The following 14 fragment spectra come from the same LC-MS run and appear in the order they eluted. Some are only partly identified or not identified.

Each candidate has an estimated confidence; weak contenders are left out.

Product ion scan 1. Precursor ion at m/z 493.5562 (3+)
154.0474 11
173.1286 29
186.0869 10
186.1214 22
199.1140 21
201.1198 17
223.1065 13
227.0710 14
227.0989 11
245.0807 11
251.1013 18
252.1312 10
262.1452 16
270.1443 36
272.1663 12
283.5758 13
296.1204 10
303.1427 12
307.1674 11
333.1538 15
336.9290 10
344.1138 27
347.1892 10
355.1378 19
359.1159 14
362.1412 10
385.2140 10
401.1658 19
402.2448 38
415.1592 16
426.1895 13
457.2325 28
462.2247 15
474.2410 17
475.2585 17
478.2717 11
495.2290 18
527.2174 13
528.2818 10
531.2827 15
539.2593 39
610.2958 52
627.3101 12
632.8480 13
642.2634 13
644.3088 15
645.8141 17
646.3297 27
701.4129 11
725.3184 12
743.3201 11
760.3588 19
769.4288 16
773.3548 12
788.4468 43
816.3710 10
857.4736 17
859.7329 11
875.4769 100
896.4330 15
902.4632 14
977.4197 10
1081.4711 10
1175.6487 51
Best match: GNPESSFNDENLR
Assignment confidence: 0.90
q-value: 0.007
Peak labels: {"385.2140": "y3-NH3", "402.2448": "y3", "531.2827": "y4", "743.3201": "y6-NH3", "760.3588": "y6", "977.4197": "y8-NH3", "1081.4711": "y9"}

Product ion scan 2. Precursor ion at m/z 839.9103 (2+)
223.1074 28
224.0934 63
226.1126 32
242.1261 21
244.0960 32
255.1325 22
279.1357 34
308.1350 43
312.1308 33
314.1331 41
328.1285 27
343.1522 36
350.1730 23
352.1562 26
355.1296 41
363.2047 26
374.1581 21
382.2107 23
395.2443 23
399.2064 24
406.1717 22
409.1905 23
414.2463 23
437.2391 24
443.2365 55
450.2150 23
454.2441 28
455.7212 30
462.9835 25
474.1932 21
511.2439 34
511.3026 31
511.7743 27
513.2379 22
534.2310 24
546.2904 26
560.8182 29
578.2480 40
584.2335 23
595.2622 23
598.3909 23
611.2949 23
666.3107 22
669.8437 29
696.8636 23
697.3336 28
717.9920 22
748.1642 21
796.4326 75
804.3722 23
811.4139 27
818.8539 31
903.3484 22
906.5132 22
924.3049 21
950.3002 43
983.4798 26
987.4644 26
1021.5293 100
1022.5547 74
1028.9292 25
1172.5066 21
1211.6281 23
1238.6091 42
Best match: WTGPSEPQPSTPAPAR
Assignment confidence: 0.90
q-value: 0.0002 | Protein match: Transmembrane protein 82 (Tmem82, A0ABK0L370)
Peak labels: {"414.2463": "y4", "454.2441": "y9-NH3^2", "511.3026": "y5", "796.4326": "y8", "1021.5293": "y10"}

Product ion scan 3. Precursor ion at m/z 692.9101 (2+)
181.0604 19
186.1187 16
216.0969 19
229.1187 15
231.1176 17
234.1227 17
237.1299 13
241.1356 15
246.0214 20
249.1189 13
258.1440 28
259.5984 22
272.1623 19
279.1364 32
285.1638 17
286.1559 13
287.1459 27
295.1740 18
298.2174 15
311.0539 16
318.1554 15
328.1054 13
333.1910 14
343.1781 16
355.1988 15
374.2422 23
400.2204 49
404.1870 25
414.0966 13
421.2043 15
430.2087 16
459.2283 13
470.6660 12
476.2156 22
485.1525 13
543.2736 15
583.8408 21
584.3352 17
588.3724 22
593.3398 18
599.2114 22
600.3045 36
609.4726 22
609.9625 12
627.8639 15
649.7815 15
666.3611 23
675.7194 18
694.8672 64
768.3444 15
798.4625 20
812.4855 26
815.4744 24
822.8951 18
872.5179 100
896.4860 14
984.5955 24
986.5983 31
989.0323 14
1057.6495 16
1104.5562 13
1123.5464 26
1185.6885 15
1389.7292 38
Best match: LSQALGNITIVQK
Assignment confidence: 0.90
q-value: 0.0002
Peak labels: {"258.1440": "y2-NH3", "374.2422": "y3", "400.2204": "b4", "583.8408": "y11-H2O^2", "584.3352": "y11-NH3^2", "588.3724": "y5", "627.8639": "y12-NH3^2", "666.3611": "b7-H2O", "798.4625": "y7-NH3", "872.5179": "y8"}

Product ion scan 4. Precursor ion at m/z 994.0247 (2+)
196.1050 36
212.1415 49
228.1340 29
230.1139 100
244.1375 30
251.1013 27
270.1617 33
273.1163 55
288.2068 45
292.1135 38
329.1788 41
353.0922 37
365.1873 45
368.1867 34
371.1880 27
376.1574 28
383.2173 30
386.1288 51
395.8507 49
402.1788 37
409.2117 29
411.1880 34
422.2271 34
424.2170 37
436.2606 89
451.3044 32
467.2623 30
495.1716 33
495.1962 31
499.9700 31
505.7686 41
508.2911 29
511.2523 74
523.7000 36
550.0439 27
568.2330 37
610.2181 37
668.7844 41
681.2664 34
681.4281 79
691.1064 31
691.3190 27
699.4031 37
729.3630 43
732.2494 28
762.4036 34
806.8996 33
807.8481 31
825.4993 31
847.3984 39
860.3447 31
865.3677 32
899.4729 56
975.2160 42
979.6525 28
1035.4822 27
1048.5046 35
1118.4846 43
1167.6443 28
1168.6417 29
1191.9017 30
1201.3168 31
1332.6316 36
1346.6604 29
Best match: TQVTVQYVQDNGAVIPVR
Assignment confidence: 0.60
Peak labels: {"230.1139": "b2", "329.1788": "b3", "825.4993": "y8", "1167.6443": "y11", "1168.6417": "y11 isotope"}

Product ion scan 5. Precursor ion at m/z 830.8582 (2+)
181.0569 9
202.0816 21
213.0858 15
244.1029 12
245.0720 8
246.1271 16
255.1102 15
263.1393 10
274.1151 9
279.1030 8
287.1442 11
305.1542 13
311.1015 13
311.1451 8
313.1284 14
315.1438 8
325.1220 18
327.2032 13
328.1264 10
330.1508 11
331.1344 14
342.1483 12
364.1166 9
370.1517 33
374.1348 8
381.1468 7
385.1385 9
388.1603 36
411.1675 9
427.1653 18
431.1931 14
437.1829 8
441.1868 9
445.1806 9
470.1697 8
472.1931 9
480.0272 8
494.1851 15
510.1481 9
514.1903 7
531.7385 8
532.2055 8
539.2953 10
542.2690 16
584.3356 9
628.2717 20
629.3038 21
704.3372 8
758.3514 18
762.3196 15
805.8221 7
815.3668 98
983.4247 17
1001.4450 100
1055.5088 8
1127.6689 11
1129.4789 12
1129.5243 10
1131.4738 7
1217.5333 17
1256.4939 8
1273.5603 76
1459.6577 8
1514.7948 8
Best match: NSWGSQWGESGYFR
Assignment confidence: 0.99
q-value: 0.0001 | Protein match: Dipeptidyl peptidase 1 (Ctsc, P80067)
Peak labels: {"202.0816": "b2", "315.1438": "internal QW", "370.1517": "b3-H2O", "388.1603": "b3", "427.1653": "b4-H2O", "445.1806": "b4", "532.2055": "b5", "542.2690": "y4", "628.2717": "y11-H2O^2", "629.3038": "y5", "758.3514": "y6", "815.3668": "y7", "983.4247": "y8-H2O", "1001.4450": "y8", "1129.5243": "y9", "1273.5603": "y11", "1459.6577": "y12"}

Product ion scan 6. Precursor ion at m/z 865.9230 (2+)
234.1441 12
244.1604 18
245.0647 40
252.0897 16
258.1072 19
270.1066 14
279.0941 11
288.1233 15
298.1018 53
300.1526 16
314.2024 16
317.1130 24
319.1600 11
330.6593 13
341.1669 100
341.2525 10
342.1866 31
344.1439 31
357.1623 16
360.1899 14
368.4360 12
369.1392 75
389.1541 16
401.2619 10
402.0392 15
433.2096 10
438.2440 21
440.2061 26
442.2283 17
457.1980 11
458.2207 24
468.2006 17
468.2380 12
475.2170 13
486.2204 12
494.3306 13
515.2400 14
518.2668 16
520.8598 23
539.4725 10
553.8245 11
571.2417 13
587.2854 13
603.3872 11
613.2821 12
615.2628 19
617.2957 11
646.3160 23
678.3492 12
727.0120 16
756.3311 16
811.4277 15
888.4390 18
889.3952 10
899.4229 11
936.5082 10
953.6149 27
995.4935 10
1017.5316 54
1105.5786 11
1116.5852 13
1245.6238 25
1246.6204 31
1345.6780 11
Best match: EGEAVEVDEETAAILR
Assignment confidence: 0.60
Peak labels: {"258.1072": "internal GEA", "288.1233": "a3", "298.1018": "b3-H2O", "344.1439": "internal EVD", "369.1392": "b4-H2O", "468.2006": "b5-H2O", "486.2204": "b5", "615.2628": "b6", "1017.5316": "y9", "1116.5852": "y10", "1245.6238": "y11", "1246.6204": "y11 isotope"}

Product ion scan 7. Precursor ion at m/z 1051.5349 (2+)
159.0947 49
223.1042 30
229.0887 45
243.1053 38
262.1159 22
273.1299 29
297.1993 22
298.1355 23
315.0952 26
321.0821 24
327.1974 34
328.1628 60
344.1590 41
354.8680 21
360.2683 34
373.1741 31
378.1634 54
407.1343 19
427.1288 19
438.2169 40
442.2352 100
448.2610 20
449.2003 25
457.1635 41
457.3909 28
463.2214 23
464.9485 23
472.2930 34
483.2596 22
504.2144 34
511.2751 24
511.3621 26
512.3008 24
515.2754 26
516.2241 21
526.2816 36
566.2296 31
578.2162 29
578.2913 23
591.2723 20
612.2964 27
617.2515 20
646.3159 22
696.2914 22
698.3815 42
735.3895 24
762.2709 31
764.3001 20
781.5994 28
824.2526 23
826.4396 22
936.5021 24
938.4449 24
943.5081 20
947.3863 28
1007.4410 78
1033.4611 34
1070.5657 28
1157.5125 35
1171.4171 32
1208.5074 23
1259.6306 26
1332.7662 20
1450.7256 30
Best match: NNVLVLYSESEVAAESHLK
Assignment confidence: 0.60
Peak labels: {"229.0887": "b2", "328.1628": "b3", "483.2596": "y9-H2O^2", "1070.5657": "y10"}

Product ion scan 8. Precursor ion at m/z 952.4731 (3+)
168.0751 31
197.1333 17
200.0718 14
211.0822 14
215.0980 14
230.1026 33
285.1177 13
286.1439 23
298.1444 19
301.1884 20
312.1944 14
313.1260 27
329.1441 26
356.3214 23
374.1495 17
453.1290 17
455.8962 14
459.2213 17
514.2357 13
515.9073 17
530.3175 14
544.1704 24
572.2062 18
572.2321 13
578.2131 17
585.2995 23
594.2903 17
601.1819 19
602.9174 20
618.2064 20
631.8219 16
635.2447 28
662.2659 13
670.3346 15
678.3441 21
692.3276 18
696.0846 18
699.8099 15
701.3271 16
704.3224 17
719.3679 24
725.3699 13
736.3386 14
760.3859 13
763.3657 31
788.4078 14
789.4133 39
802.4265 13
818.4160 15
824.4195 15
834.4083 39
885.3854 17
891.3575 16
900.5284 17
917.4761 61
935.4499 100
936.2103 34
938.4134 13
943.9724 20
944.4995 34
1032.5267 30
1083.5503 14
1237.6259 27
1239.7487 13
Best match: SRQDLFAVDTQTGSITSLTAAGSAGSWK
Assignment confidence: 0.90
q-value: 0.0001 | Protein match: Acylamino-acid-releasing enzyme (Apeh, P13676)
Peak labels: {"459.2213": "y10-H2O^2", "692.3276": "y7", "701.3271": "b13-H2O^2", "763.3657": "y8", "818.4160": "b7", "834.4083": "y9", "917.4761": "b8", "935.4499": "y10", "1032.5267": "b9"}

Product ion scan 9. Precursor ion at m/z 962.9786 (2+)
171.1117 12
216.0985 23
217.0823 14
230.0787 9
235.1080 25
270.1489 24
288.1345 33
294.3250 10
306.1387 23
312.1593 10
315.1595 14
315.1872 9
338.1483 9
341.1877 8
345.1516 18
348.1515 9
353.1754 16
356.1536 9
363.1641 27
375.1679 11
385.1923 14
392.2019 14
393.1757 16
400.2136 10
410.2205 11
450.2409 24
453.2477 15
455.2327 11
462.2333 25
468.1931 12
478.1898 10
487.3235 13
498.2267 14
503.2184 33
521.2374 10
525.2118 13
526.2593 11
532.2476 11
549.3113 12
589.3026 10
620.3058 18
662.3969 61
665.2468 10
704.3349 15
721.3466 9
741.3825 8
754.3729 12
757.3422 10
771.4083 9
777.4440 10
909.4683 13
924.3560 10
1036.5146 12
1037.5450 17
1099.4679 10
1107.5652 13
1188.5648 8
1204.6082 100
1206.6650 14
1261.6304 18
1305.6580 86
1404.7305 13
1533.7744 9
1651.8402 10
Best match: ASFSQVTPAQMDLVFQR
Assignment confidence: 0.99
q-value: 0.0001 | Protein match: Kynurenine/alpha-aminoadipate aminotransferase, mitochondrial (Aadat, Q64602)
Peak labels: {"216.0985": "internal SQ", "235.1080": "internal SF", "288.1345": "b3-H2O", "345.1516": "internal FSQ-H2O", "363.1641": "internal FSQ", "375.1679": "b4-H2O", "393.1757": "b4", "450.2409": "y3", "462.2333": "internal FSQV", "503.2184": "b5-H2O", "521.2374": "b5", "549.3113": "y4", "620.3058": "b6", "662.3969": "y5", "704.3349": "b7-NH3", "721.3466": "b7", "1036.5146": "y8", "1107.5652": "y9", "1204.6082": "y10", "1305.6580": "y11", "1404.7305": "y12"}

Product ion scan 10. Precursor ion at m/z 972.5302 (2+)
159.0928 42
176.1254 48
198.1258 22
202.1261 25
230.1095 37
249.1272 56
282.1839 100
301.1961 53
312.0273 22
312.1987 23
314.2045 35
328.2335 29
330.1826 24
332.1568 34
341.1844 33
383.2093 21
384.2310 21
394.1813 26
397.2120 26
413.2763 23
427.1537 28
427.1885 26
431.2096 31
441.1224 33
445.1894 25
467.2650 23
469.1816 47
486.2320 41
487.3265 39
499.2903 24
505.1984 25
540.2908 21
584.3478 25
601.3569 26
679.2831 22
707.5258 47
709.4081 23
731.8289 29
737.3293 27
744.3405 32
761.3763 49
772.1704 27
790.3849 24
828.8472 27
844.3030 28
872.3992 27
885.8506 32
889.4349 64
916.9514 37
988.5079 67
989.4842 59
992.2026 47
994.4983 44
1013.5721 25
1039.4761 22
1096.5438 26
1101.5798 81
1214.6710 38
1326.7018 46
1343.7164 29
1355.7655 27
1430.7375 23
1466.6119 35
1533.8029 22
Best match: VSLITSELIVQEVETQR
Assignment confidence: 0.99
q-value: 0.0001 | Protein match: Alpha-tocopherol transfer protein (Ttpa, P41034)
Peak labels: {"282.1839": "b3-H2O", "314.2045": "internal SLI", "413.2763": "b4", "431.2096": "internal ITSE", "601.3569": "b6", "744.3405": "y6-NH3", "761.3763": "y6", "872.3992": "y7-NH3", "889.4349": "y7", "988.5079": "y8", "1101.5798": "y9", "1214.6710": "y10", "1326.7018": "y11-NH3", "1343.7164": "y11", "1430.7375": "y12"}

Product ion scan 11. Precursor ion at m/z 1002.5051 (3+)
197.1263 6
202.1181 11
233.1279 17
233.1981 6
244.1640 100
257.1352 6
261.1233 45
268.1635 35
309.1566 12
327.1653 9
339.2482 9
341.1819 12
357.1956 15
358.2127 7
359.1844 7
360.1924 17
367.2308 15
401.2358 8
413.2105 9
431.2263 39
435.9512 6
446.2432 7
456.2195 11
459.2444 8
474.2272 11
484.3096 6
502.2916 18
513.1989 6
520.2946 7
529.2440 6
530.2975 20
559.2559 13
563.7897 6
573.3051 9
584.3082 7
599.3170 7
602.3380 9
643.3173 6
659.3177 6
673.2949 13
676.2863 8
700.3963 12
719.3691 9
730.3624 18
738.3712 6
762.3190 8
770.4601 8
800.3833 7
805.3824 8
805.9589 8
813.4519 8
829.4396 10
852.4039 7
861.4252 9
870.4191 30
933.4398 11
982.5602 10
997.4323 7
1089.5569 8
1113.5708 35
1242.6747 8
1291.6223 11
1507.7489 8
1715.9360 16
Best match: YPVAVSTLEEMAPGTAFKPVIGDSSVDPK
Assignment confidence: 0.90
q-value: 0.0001 | Protein match: 2-oxoadipate dehydrogenase complex component E1 (Dhtkd1, Q4KLP0)
Peak labels: {"233.1279": "a2", "244.1640": "y2", "261.1233": "b2", "268.1635": "internal PVA", "327.1653": "internal APGT", "341.1819": "y3-H2O", "360.1924": "b3", "367.2308": "internal PVAV", "401.2358": "internal VSTL", "413.2105": "b4-H2O", "431.2263": "b4", "530.2975": "b5", "599.3170": "b6-H2O", "813.4519": "b8-H2O", "1089.5569": "b10", "1113.5708": "y11", "1291.6223": "b12"}

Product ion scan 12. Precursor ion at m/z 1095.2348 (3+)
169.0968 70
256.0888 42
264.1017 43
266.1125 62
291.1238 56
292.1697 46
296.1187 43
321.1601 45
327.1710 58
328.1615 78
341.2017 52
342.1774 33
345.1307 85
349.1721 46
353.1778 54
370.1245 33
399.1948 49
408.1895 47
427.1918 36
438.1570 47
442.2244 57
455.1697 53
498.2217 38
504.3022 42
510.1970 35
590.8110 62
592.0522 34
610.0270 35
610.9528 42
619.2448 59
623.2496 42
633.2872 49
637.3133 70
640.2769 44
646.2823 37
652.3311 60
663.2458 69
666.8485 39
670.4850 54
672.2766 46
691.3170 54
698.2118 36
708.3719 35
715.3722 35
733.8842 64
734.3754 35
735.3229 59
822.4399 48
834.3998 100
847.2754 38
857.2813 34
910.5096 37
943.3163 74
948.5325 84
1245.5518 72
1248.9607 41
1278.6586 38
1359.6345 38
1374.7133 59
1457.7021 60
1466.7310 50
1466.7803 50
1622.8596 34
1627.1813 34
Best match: RPIHLSFDVDGLDPVFTPATGTPVVGGLSYR
Assignment confidence: 0.60
Peak labels: {"321.1601": "y2-NH3", "408.1895": "y3-NH3", "504.3022": "b4", "590.8110": "b10^2", "652.3311": "y6", "666.8485": "b12-H2O^2", "734.3754": "y7-NH3", "822.4399": "b15-H2O^2", "1374.7133": "y14", "1622.8596": "y16"}

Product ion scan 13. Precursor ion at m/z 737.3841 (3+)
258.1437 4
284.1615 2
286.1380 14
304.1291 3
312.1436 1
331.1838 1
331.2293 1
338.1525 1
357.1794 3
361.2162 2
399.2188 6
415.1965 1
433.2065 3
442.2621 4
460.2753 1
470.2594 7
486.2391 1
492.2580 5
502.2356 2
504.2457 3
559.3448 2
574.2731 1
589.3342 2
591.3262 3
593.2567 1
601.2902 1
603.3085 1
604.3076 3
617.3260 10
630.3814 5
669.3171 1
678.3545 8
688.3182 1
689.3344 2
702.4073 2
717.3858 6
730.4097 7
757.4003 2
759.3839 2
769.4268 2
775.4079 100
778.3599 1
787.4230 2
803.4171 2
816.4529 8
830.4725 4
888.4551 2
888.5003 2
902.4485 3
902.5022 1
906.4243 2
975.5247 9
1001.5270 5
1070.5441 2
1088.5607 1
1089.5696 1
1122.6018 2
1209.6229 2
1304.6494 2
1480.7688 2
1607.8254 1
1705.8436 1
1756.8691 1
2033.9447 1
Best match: DGILAFIGDVSFSIPSVMVSR
Assignment confidence: 0.99
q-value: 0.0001 | Protein match: Liver carboxylesterase 1F (Ces1f, Q64573)
Peak labels: {"258.1437": "a3", "284.1615": "internal PSV", "286.1380": "b3", "361.2162": "y3", "399.2188": "b4", "415.1965": "internal PSVM", "433.2065": "internal FIGD", "442.2621": "a5", "470.2594": "b5", "492.2580": "y4", "589.3342": "a6", "591.3262": "y5", "617.3260": "b6", "678.3545": "y6", "730.4097": "b7", "757.4003": "y7-H2O", "769.4268": "b8-H2O", "775.4079": "y7", "787.4230": "b8", "888.5003": "y8", "902.4485": "b9", "975.5247": "y9", "1001.5270": "b10", "1070.5441": "b11-H2O", "1088.5607": "b11", "1089.5696": "b11 isotope", "1122.6018": "y10", "1209.6229": "y11", "1304.6494": "b13-H2O"}
Likely co-fragmented peptide: KNVDFLIAEYFEHVEEAVWAVEALK [z=4] - y4 460.2753, y5 559.3448, b5 604.3076, y6 630.3814, b6 717.3858, y7 816.4529, b7 830.4725, y13 1480.7688, b14 1705.8436

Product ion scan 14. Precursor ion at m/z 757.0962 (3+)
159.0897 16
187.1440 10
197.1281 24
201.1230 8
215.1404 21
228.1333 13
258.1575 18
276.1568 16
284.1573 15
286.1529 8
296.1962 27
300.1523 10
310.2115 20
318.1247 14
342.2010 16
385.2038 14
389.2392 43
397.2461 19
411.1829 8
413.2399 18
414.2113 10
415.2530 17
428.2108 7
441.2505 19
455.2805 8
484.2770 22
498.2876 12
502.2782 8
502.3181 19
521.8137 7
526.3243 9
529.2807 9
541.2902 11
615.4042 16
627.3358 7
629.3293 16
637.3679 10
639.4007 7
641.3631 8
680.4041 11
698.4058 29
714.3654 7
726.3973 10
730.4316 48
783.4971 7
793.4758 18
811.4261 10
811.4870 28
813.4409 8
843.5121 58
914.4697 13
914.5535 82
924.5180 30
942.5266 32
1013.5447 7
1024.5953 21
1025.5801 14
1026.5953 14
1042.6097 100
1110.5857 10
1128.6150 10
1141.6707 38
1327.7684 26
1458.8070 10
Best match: LTVTSPVLMWVQALDLILEK
Assignment confidence: 0.99
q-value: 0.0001 | Protein match: Xylulose kinase (Xylb, Q3MIF4)
Peak labels: {"159.0897": "imm. W", "187.1440": "a2", "197.1281": "b2-H2O", "201.1230": "internal TV", "215.1404": "b2", "228.1333": "internal VQ", "258.1575": "internal WV-CO", "276.1568": "y2", "284.1573": "internal SPV", "286.1529": "internal WV", "296.1962": "b3-H2O", "300.1523": "internal ALD", "310.2115": "internal PVL", "318.1247": "internal MW", "342.2010": "internal LDL", "385.2038": "internal VTSP", "389.2392": "y3", "397.2461": "b4-H2O", "413.2399": "internal ALDL", "414.2113": "internal WVQ", "415.2530": "b4", "428.2108": "internal QALD", "441.2505": "internal PVLM", "484.2770": "b5-H2O", "502.2782": "b5", "502.3181": "y4", "521.8137": "y9^2", "615.4042": "y5", "680.4041": "b7-H2O", "698.4058": "b7", "726.3973": "internal PVLMWV", "730.4316": "y6", "783.4971": "a8", "793.4758": "b8-H2O", "811.4870": "b8", "843.5121": "y7", "914.5535": "y8", "924.5180": "b9-H2O", "942.5266": "b9", "1024.5953": "y9-H2O", "1025.5801": "y9-NH3", "1042.6097": "y9", "1110.5857": "b10-H2O", "1128.6150": "b10", "1141.6707": "y10", "1327.7684": "y11", "1458.8070": "y12"}

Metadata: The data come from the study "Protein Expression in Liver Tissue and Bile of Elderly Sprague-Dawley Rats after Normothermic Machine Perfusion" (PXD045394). The analysed material came from Rattus norvegicus. Sample conditions: strain: Sprague-Dawley; material: liver tissue. Protease: trypsin. Analysis was carried out on impact II.